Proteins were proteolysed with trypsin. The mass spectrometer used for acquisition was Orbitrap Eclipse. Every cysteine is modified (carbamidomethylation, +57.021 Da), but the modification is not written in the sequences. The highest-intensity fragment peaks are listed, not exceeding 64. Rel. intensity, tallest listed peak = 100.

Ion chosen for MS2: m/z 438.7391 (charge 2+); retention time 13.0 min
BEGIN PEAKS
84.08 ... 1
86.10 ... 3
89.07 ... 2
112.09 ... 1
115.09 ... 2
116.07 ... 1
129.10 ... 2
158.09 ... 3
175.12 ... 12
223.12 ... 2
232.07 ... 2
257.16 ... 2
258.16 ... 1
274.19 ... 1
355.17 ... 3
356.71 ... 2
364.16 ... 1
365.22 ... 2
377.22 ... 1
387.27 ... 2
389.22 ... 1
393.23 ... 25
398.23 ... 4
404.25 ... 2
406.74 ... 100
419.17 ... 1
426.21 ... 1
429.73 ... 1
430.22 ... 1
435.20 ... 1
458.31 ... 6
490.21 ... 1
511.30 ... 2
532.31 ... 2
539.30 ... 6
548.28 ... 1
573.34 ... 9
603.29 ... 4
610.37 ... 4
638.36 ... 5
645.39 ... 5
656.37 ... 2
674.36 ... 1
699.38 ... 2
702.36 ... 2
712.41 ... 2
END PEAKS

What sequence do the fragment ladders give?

Since the precursor at m/z 438.7391 has charge 2+, its neutral mass is 875.464 Da.

y series, C-terminal end first, starting from the mass of water plus a proton (19.018):
y1 175.12: +156.10 = R
y2 274.19: +99.07 = V
y3 387.27: +113.08 = L/I
y4 458.31: +71.04 = A
y5 573.34: +115.03 = D
MH+ - last y ion: 303.13 = a mass that would fit M(+15.99) + R

Here is the b series, read from the N-terminus and starting from a proton (1.007):
b? 419.17: +418.16 = an unread stretch
b? 490.21: +71.04 = A
b? 603.29: +113.08 = L/I
b? 702.36: +99.07 = V
What remains between the final b ion and the whole peptide (MH+, less water)? 156.10 = R

Result: <gap 303.13>DALVR, incomplete where a mass is shown. L is written for L/I.

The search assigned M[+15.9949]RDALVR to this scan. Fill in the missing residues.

Gap 303.13 -> M[+15.9949]R (303.137)
The peptide's calculated mass is 875.465 Da.

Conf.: high, 99%
Ions assigned: 86.10 (immonium L/I); 112.09 (immonium R-NH3); 158.09 (y1-NH3); 175.12 (y1); 257.16 (y2-NH3); 274.19 (y2); 355.17 (b3-CH4SO); 356.71 (y6-NH3²⁺); 365.22 (y6²⁺); 387.27 (y3); 406.74 (precursor-CH4SO²⁺); 419.17 (b3); 426.21 (b4-CH4SO); 429.73 (precursor-H2O²⁺); 430.22 (precursor-NH3²⁺); 458.31 (y4); 490.21 (b4); 539.30 (b5-CH4SO); 573.34 (y5); 603.29 (b5); 638.36 (b6-CH4SO); 674.36 (a6); 702.36 (b6); 712.41 (y6-NH3)